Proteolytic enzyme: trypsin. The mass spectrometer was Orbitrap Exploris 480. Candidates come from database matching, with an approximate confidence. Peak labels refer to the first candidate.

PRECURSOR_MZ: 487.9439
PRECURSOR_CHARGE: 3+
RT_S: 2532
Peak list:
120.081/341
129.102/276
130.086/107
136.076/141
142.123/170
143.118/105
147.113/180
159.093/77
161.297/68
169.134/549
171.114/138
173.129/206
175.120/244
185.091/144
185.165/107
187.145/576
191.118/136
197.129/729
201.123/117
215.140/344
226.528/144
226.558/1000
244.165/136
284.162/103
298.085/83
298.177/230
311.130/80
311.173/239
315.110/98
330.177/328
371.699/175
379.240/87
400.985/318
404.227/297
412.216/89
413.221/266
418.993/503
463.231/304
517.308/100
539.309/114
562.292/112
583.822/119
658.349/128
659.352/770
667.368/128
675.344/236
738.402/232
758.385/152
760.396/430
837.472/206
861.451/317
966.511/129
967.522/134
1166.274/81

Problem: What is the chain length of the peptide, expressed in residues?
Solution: Number of residues: 13.

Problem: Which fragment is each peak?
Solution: 169.134 [a2], 175.120 [y1], 197.129 [b2], 539.309 [y4], 583.822 [y10++], 667.368 [y5], 738.402 [y6], 837.472 [y7], 966.511 [y8], 967.522 [y8 iso1]

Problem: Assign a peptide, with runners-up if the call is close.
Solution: VPVSLEVAQNHLR (99%)

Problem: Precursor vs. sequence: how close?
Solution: Using the theoretical m/z of 487.9439, one obtains an error of -0.1 ppm.

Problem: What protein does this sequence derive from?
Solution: Ras-GAP domain-containing protein (FOMPIDRAFT_149416, S8FR93, Fomitopsis schrenkii), residues 1847 to 1859.

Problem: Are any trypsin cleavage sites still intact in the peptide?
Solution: No missed cleavages.

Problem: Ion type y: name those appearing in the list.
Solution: y1, y4, y5, y6, y7, y8 and y10.